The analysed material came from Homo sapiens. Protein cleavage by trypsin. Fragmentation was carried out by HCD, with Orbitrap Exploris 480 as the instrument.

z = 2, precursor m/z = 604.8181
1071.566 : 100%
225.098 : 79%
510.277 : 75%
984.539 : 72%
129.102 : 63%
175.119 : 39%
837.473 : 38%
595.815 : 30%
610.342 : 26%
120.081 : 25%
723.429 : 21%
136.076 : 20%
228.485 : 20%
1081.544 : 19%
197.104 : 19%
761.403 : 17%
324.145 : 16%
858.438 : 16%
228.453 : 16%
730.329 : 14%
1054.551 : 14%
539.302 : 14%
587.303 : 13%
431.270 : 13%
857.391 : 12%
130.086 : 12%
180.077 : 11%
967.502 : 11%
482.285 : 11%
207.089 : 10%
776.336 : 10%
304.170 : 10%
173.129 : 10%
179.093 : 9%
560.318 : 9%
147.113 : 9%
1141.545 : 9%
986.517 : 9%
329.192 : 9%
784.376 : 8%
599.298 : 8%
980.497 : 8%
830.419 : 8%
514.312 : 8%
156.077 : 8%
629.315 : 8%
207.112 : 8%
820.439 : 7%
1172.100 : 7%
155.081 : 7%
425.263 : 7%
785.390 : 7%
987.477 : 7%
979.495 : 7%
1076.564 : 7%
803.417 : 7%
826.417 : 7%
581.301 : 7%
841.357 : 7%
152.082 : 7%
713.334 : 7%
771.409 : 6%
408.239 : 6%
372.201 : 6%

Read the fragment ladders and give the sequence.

From precursor m/z 604.8181 and charge 2+, the neutral mass comes to 1207.622 Da.

y ions: C-terminus first, starting mass water plus a proton (19.018):
y1 175.119: +156.101 = R
y3 425.263: +250.144 = maybe H + L/I; order not shown
y4 539.302: +114.039 = N
y5 610.342: +71.040 = A
y6 723.429: +113.087 = L/I
y7 837.473: +114.044 = N
y8 984.539: +147.066 = F
y9 1071.566: +87.027 = S
From the final y ion to the whole peptide (MH+): 137.06 = H

b ladder, read from the N-terminal end, beginning with a proton (1.007):
b2 225.098: +224.091 = maybe H + S; order not shown
b ion 599.298: +374.200 = a gap that this step does not resolve
b ion 784.376: +185.078 = maybe A + N, or G + Q; order not shown
Going from the last b ion to the whole peptide (MH+ minus water): 406.24 = a gap that this step does not resolve

So far the sequence reads HSFNLAN<gap 250.144>R, with masses in place of the unread parts. Each L may be isoleucine.

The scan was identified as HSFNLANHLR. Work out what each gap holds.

250.144 Da is HL, whose residues add up to 250.143.
Peptide mass: 1207.621 Da (calculated).

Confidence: 99%
Ion assignments: 175.12 [y1]; 425.26 [y3]; 539.30 [y4]; 610.34 [y5]; 723.43 [y6]; 837.47 [y7]; 984.54 [y8]; 1071.57 [y9]; 225.10 [b2]; 599.30 [b5]; 784.38 [b7]; 408.24 [y3-NH3]; 820.44 [y7-NH3]; 967.50 [y8-NH3]; 1054.55 [y9-NH3]; 207.09 [b2-H2O]; 197.10 [a2]; 595.82 [prec-H2O 2+]; 120.08 [immonium F]